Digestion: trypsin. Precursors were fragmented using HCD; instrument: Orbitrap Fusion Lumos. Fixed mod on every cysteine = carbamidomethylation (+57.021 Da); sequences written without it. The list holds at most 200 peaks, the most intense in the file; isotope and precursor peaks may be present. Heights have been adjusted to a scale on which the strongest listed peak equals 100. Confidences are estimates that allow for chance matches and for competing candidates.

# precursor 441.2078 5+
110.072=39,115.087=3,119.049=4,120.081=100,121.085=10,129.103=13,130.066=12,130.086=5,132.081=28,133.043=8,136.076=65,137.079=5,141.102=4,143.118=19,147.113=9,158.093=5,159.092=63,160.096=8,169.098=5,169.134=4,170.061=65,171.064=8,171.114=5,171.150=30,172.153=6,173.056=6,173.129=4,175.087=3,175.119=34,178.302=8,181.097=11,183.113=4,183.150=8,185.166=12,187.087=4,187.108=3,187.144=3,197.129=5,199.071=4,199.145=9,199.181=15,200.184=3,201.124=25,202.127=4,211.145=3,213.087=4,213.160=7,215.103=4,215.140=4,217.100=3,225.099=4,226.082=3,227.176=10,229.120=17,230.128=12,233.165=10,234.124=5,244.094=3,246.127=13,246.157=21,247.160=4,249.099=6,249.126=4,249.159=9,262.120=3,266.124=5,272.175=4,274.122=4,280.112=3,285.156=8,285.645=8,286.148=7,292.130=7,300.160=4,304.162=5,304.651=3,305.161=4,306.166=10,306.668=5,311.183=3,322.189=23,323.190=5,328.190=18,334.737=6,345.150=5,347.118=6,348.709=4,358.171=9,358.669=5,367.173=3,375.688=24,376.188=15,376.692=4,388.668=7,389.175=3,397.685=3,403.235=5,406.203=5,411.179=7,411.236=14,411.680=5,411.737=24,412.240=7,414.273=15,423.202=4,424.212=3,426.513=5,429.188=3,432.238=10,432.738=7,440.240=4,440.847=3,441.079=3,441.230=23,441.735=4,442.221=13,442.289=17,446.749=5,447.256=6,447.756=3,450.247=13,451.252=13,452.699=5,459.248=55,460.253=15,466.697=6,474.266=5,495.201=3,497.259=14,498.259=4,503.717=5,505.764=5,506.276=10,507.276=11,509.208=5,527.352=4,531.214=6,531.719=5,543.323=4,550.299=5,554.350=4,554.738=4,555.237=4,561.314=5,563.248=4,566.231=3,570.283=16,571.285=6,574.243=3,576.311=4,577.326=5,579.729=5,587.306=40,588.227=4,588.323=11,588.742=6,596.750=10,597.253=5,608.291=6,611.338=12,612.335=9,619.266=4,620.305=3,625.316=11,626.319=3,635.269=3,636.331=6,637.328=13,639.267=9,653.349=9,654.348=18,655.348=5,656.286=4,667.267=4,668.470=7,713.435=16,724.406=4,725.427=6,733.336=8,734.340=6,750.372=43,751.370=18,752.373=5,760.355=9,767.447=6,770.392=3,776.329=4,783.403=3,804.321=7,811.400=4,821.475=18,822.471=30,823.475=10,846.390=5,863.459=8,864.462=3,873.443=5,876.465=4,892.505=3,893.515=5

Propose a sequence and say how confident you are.
WCLSHHQENFLYQHFR (almost certain)

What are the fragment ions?
110.072 (Imm-H), 120.081 (Imm-F), 121.085 (Imm-F isotope), 133.043 (Imm-C(cam)), 136.076 (Imm-Y), 137.079 (Imm-Y isotope), 158.093 (y(1)-NH3+), 159.092 (Imm-W), 160.096 (Imm-W isotope), 173.129 (internal LS-CO), 175.119 (y(1)+), 183.113 (internal LS-H2O), 201.124 (internal LS), 202.127 (internal LS isotope), 225.099 (internal SH), 226.082 (internal EN-H2O), 230.128 (y(3)++), 234.124 (internal NF-CO), 244.094 (internal EN), 246.127 (internal CL-CO), 262.120 (internal NF), 266.124 (internal HQ), 274.122 (internal CL), 285.645 (y(4)-NH3++), 286.148 (y(4)-NH3++ isotope), 292.130 (internal YQ), 305.161 (y(2)-NH3+), 322.189 (y(2)+), 323.190 (y(2)+ isotope), 347.118 (b(2)+), 367.173 (y(5)-NH3++), 375.688 (y(5)++), 376.188 (y(5)++ isotope), 376.692 (y(5)++ 2nd isotope), 411.179 (b(6)++), 411.680 (b(6)++ isotope), 429.188 (internal YQH), 459.248 (y(3)+), 460.253 (y(3)+ isotope), 466.697 (b(7)-NH3++), 505.764 (y(7)++), 509.208 (internal HQEN), 531.214 (b(8)-NH3++), 531.719 (b(8)-NH3++ isotope), 570.283 (y(4)-NH3+), 571.285 (y(4)-NH3+ isotope), 587.306 (y(4)+), 596.750 (b(9)++), 597.253 (b(9)++ isotope), 750.372 (y(5)+), 751.370 (y(5)+ isotope), 752.373 (y(5)+ 2nd isotope), 863.459 (y(6)+), 864.462 (y(6)+ isotope)

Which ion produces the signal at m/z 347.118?
Peak at m/z 347.118, assigned b(2)+: the first 2 residues (WC), charge 1+.